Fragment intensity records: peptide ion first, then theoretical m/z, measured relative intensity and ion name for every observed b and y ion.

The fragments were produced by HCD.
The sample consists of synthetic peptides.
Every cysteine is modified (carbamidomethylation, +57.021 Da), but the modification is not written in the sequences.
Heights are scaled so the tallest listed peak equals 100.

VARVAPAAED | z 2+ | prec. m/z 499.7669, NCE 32
134.045	22	y(1)
171.113	2	b(2)
263.087	12	y(2)
297.690	15	b(6) 2+
327.214	5	b(3)
333.208	12	b(7) 2+
334.124	4	y(3)
368.727	18	b(8) 2+
426.282	4	b(4)
433.248	4	b(9) 2+
497.319	30	b(5)
502.214	9	y(5)
594.372	2	b(6)
665.409	66	b(7)
736.446	100	b(8)
828.421	1	y(8)
865.489	10	b(9)

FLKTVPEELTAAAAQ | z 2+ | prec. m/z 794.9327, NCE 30
147.076	100	y(1)
218.114	79	y(2)
261.160	5	b(2)
289.151	16	y(3)
360.188	11	y(4)
389.255	6	b(3)
431.225	5	y(5)
472.758	8	b(8) 2+
490.302	8	b(4)
529.300	9	b(9) 2+
532.273	5	y(6)
579.824	17	b(10) 2+
589.371	36	b(5)
615.342	10	b(11) 2+
645.357	2	y(7)
650.861	12	b(12) 2+
686.380	4	b(13) 2+
815.466	4	b(7)
944.509	9	b(8)
1000.495	8	y(10)
1057.593	7	b(9)
1158.641	3	b(10)
1229.678	6	b(11)
1300.715	8	b(12)
1328.706	1	y(13)
1371.752	8	b(13)
1442.789	6	b(14)

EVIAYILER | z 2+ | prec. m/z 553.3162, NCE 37
175.119	32	y(1)
229.118	43	b(2)
304.162	9	y(2)
342.202	6	b(3)
413.239	2	b(4)
417.246	29	y(3)
530.330	42	y(4)
693.393	76	y(5)
764.430	100	y(6)
877.514	59	y(7)
976.583	1	y(8)

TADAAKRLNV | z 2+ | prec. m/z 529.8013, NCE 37
118.086	3	y(1)
173.092	52	b(2)
232.129	5	y(2)
288.119	43	b(3)
350.727	8	y(6) 2+
359.156	6	b(4)
386.245	18	y(7) 2+
443.759	23	y(8) 2+
471.262	5	b(9) 2+
479.277	19	y(9) 2+
501.314	18	y(4)
629.409	36	y(5)
700.446	60	y(6)
714.389	3	b(7)
771.484	71	y(7)
886.510	100	y(8)
957.548	13	y(9)

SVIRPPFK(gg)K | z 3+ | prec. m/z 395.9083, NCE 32
147.113	20	y(1)
187.108	18	b(2)
228.650	2	b(4) 2+
277.176	1	b(5) 2+
365.716	6	y(5) 2+
389.251	16	y(2)
443.767	16	y(6) 2+
456.293	5	b(4)
500.309	100	y(7) 2+
536.319	4	y(3)
549.843	10	y(8) 2+
633.372	11	y(4)
730.425	51	y(5)
797.467	3	b(7)
886.526	5	y(6)

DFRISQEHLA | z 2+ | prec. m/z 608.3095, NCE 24
203.139	8	y(2)
340.198	7	y(3)
419.204	2	b(3)
469.241	2	y(4)
507.244	100	b(8) 2+
532.288	2	b(4)
550.796	62	y(9) 2+
563.786	93	b(9) 2+
597.299	1	y(5)
619.320	1	b(5)
684.331	2	y(6)
747.378	3	b(6)
797.415	2	y(7)
876.421	17	b(7)
1013.480	9	b(8)

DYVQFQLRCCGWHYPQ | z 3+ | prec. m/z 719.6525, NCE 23
147.076	62	y(1)
244.129	43	y(2)
279.098	70	b(2)
378.166	24	b(3)
407.193	6	y(3)
506.225	8	b(4)
525.772	2	b(8) 2+
544.251	3	y(4)
632.261	19	y(9) 2+
653.293	7	b(5)
688.803	18	y(10) 2+
752.832	24	y(11) 2+
787.352	3	y(6)
826.366	73	y(12) 2+
890.396	100	y(13) 2+
939.930	67	y(14) 2+

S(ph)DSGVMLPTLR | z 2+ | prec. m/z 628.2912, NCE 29
175.119	7	y(1)
283.033	5	b(2)
288.203	2	y(2)
370.065	4	b(3)
389.251	2	y(3)
427.086	4	b(4)
486.303	74	y(4)
526.154	5	b(5)
599.388	36	y(5)
730.428	100	y(6)
829.496	14	y(7)
886.518	28	y(8)
973.550	6	y(9)

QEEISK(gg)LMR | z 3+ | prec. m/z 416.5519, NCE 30
175.119	30	y(1)
210.125	3	y(3) 2+
258.108	6	b(2)
306.159	58	y(2)
331.194	6	y(4) 2+
374.710	14	y(5) 2+
387.151	8	b(3)
419.243	100	y(3)
431.252	3	y(6) 2+
500.235	3	b(4)
661.381	9	y(4)
748.413	20	y(5)
861.497	3	y(6)

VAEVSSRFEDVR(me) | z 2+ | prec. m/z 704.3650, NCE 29
171.113	2	b(2)
189.135	5	y(1)
288.203	100	y(2)
300.155	2	b(3)
403.230	2	y(3)
554.791	6	y(9) 2+
679.341	1	y(5)
1005.500	2	b(9)
1120.527	87	b(10)
1219.595	3	b(11)

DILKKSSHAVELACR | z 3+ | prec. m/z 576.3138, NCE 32
175.119	38	y(1)
229.118	68	b(2)
335.150	6	y(2)
342.202	13	b(3)
406.187	28	y(3)
455.261	44	b(8) 2+
478.243	16	y(8) 2+
490.780	63	b(9) 2+
519.271	55	y(4)
521.759	7	y(9) 2+
540.314	31	b(10) 2+
565.275	25	y(10) 2+
604.835	16	b(11) 2+
629.322	78	y(11) 2+
648.313	100	y(5)
661.377	7	b(12) 2+
693.370	60	y(12) 2+
696.896	6	b(13) 2+
747.382	81	y(6)
749.912	64	y(13) 2+
818.419	63	y(7)
909.515	4	b(8)
955.478	6	y(8)
980.552	5	b(9)
1042.510	5	y(9)
1129.542	10	y(10)

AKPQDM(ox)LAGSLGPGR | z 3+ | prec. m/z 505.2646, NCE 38
165.100	8	y(3) 2+
175.119	14	y(1)
193.611	1	y(4) 2+
200.139	13	b(2)
232.140	5	y(2)
250.153	1	y(5) 2+
270.642	3	b(5) 2+
329.193	28	y(3)
344.160	5	b(6) 2+
386.215	100	y(4)
499.299	26	y(5)
540.278	9	b(5)
586.331	16	y(6)
609.301	2	y(12) 2+
643.352	87	y(7)
657.827	1	y(13) 2+
687.313	16	b(6)
714.389	22	y(8)
800.397	11	b(7)
827.473	4	y(9)
871.434	1	b(8)
928.456	1	b(9)
1015.488	1	b(10)